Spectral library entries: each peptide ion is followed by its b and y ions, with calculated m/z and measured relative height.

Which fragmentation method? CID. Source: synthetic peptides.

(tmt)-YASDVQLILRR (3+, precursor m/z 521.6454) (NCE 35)
	175.119, 6 (y1)
	279.198, 1 (y4^2)
	335.740, 2 (y5^2)
	393.234, 2 (b1)
	399.769, 2 (y6^2)
	444.304, 4 (y3)
	449.303, 100 (y7^2)
	464.271, 2 (b2)
	506.817, 1 (y8^2)
	551.303, 2 (b3)
	557.388, 3 (y4)
	585.851, 3 (y10^2)
	666.330, 53 (b4)
	670.472, 3 (y5)
	694.909, 27 (b10^2)
	765.398, 6 (b5)
	893.457, 6 (b6)
	1006.541, 2 (b7)

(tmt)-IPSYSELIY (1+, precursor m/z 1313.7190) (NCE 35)
	527.339, 2 (b3)
	690.402, 4 (b4)
	777.434, 5 (b5)
	906.477, 28 (b6)
	971.472, 16 (y8)
	1019.561, 64 (b7)
	1132.645, 100 (b8)

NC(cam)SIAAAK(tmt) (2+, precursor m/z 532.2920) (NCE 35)
	275.081, 22 (b2)
	351.739, 1 (y5^2)
	362.113, 7 (b3)
	376.276, 77 (y1)
	447.313, 79 (y2)
	475.197, 36 (b4)
	546.234, 20 (b5)
	589.387, 100 (y4)
	617.271, 24 (b6)
	688.308, 30 (b7)
	702.471, 14 (y5)
	789.503, 25 (y6)